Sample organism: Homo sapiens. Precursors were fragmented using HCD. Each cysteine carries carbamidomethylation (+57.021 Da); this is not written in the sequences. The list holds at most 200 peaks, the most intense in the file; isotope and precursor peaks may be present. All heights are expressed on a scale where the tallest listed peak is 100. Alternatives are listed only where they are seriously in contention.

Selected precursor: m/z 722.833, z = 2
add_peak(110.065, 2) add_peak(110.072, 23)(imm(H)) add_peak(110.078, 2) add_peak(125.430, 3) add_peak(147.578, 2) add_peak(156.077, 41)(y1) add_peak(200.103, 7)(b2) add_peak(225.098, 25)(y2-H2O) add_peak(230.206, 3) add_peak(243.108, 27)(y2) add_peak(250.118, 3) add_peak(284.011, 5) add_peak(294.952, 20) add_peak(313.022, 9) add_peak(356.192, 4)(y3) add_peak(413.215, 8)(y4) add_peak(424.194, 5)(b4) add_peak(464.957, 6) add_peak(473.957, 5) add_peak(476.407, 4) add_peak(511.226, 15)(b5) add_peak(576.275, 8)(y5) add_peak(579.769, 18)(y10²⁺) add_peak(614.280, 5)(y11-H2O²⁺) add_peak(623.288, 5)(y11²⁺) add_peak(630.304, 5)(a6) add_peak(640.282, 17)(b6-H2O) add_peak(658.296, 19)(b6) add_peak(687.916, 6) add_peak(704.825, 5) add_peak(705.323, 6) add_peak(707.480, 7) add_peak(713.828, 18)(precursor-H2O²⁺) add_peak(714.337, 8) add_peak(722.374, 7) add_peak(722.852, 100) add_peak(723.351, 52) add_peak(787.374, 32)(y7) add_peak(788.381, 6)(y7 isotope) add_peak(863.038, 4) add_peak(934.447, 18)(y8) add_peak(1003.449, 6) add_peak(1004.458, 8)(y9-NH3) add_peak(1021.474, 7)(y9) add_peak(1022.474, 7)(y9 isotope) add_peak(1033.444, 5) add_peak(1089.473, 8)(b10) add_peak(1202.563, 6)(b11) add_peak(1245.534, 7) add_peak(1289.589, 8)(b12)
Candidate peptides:
#1 AQSHSFPNYGLSH (confidence 0.99)
Chemical formula: C64H89N19O20 | Calculated monoisotopic mass: 1443.6531 Da | Share of listed intensity explained: 56% | Cleavages seen: 10 of 12 | Protein: Haloacid dehalogenase-like hydrolase domain-containing protein 3 (HDHD3, Q9BSH5) | Protein's organism: Homo sapiens | Observed mass: 1443.651 Da | Order not shown by the fragments: A1-Q2, P7-N8